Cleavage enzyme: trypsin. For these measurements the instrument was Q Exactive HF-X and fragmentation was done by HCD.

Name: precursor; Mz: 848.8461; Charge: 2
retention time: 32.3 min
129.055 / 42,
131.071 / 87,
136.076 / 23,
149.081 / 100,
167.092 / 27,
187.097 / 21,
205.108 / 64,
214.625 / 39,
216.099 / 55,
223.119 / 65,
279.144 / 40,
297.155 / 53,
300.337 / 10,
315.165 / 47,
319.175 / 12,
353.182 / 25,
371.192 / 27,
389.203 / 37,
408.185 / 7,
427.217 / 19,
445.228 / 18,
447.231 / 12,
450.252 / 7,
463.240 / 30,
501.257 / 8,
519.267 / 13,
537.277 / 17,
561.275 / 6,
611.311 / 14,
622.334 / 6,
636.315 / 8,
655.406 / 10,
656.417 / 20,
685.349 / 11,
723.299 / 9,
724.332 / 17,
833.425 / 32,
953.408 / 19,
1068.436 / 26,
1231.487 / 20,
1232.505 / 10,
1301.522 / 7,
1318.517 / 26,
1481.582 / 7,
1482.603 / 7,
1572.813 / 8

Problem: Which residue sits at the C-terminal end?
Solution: That is arginine (R).

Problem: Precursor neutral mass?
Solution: 1695.678 Da; that is (m/z − 1.00728) times 2.

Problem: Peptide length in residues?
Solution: It contains 14 residues.

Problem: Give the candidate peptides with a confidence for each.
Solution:
1. TNYSYDNDYNQGSR - high, 99%

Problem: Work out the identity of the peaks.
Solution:
m/z 319.18: y3+
m/z 447.23: y4+
m/z 561.28: y5+
m/z 724.33: y6+
m/z 953.41: y8+
m/z 1068.44: y9+
m/z 1231.49: y10+
m/z 1318.52: y11+
m/z 1481.58: y12+
m/z 216.10: b2+
m/z 1301.52: y11-NH3+
m/z 136.08: imm(Y)

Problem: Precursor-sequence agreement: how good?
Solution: Expected m/z 848.8453; deviation +0.9 ppm.